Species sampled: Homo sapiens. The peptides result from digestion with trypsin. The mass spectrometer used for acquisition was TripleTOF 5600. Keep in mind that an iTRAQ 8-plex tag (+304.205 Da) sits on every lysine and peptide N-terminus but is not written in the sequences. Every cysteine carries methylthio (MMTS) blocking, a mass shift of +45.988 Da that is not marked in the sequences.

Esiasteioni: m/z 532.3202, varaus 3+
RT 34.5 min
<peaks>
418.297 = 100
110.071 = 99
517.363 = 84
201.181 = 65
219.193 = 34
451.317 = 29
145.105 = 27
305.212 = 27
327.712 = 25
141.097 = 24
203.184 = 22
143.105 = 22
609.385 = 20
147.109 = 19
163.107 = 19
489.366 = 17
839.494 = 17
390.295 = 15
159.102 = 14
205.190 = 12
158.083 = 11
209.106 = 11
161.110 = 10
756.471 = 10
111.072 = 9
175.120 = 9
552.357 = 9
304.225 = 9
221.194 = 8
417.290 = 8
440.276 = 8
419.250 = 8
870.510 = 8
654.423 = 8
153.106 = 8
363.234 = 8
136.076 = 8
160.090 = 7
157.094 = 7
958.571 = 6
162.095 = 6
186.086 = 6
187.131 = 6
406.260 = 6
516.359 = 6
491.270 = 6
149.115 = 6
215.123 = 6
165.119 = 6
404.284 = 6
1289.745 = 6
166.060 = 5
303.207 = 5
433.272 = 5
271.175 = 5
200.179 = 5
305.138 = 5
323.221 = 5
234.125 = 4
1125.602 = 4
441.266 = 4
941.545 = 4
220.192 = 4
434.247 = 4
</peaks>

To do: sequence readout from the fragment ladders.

The precursor appears at m/z 532.3202 with charge 3+; its neutral mass is 1593.939 Da.

y ions, from the C-terminus, starting at water plus a proton (19.018):
y1 451.317: +432.299 = K(+304.21)
y2 552.357: +101.040 = T
y3 609.385: +57.028 = G
y5 870.510: +261.125 = a gap that may be F + N (this step gives no order)
y6 941.545: +71.035 = A
The last y ion falls 653.40 short of MH+, which corresponds to residues not identified by this step

The b series goes from the N-terminus, and its starting value is a proton (1.007):
b1 418.297: +417.290 = L/I with the terminal +304.21
b2 517.363: +99.066 = V
b3 654.423: +137.060 = H
b5 839.494: +185.071 = a gap that may be A + N, or G + Q (this step gives no order)

Joining the ladders at b 839.494 and y 870.510: 114.05 = N
Joining the ladders at b 839.494 and y 609.385: 147.07 = F

Peptide match LVHANFGTK; calc. mass 1593.945 Da. Caveat: nothing in these steps tells L from I.

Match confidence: 99%
What each peak is:
immonium H	110.071
internal AN	186.086
whole tag	305.212
b3(2+)	327.712
b4(2+)	363.234
a1	390.295
b1	418.297
y1	451.317
a2	489.366
b2	517.363
y2	552.357
y3	609.385
b3	654.423
b5	839.494
y5	870.510
y6	941.545